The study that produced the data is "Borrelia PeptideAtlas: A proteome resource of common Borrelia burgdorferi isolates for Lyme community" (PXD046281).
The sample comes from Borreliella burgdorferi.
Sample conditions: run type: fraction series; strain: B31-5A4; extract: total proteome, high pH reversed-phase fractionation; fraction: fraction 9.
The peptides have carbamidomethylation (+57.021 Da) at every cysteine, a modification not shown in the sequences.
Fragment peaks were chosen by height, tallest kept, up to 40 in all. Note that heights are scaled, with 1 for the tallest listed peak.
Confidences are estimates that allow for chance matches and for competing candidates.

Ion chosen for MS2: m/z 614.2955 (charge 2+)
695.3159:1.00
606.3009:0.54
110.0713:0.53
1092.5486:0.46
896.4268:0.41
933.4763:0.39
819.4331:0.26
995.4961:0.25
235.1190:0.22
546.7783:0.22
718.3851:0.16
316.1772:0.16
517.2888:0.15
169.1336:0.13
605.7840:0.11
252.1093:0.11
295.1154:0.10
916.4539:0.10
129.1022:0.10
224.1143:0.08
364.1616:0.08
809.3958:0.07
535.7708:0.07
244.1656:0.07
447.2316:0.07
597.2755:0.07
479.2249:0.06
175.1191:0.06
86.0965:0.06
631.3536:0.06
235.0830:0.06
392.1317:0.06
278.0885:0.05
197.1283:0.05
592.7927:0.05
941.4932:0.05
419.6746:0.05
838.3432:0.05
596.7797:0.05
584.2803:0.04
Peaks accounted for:
86.0965: imm(L/I)
110.0713: imm(H)
175.1191: y1
316.1772: y6²⁺
447.2316: y4
535.7708: y10²⁺
631.3536: y6
718.3851: y7
819.4331: y8
916.4539: y9-NH3
933.4763: y9
Peptide call: [+42.0106]-NHNTSAINASR picked at isotope +1 (0.50); or [+42.0106]-N[+0.9840]HNTSAINASR (0.40)
The 1 Da shift has two readings: isotope or deamidation.
Measured neutral mass: 1226.576 Da (M+1 peak)